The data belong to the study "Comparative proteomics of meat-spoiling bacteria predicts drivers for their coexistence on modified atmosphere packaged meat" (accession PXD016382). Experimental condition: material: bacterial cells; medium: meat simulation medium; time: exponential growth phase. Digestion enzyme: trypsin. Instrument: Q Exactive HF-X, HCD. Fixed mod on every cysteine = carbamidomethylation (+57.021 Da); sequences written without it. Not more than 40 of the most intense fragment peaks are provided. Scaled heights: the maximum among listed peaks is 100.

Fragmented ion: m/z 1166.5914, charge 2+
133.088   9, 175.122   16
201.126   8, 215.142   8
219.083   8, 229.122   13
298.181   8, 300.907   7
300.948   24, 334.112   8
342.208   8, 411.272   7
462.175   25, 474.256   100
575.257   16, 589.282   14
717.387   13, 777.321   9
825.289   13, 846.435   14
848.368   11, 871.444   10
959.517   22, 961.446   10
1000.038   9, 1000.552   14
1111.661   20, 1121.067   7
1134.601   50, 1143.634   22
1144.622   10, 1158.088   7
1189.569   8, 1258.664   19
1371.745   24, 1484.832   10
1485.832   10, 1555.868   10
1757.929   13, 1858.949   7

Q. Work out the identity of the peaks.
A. 175.122 (y1); 474.256 (y4); 589.282 (y5); 717.387 (y6); 846.435 (y7); 959.517 (y8); 1143.634 (y10); 1258.664 (y11); 1371.745 (y12); 1484.832 (y13); 1555.868 (y14); 1757.929 (y16); 1000.038 (y18²⁺); 219.083 (b2); 334.112 (b3); 462.175 (b4); 575.257 (b5); 777.321 (b7); 848.368 (b8); 961.446 (b9); 1189.569 (b11); 1858.949 (b17); 1134.601 (prec-CH4SO²⁺); 1158.088 (prec-NH3²⁺); 201.126 (internal IS); 229.122 (internal LD); 342.208 (internal ILD); 1485.832 (y13 13C)

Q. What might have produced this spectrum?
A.
- M(+15.99)ADQISDAILDAILEKDPMAR, probability 0.90

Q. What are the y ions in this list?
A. y1, y4, y5, y6, y7, y8, y10, y11, y12, y13, y14, y16 and y18.

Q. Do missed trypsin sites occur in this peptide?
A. 1: after K16.

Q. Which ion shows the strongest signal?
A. m/z 474.256 is assigned as y4, that is, the last 4 residues (PMAR), charge 1+.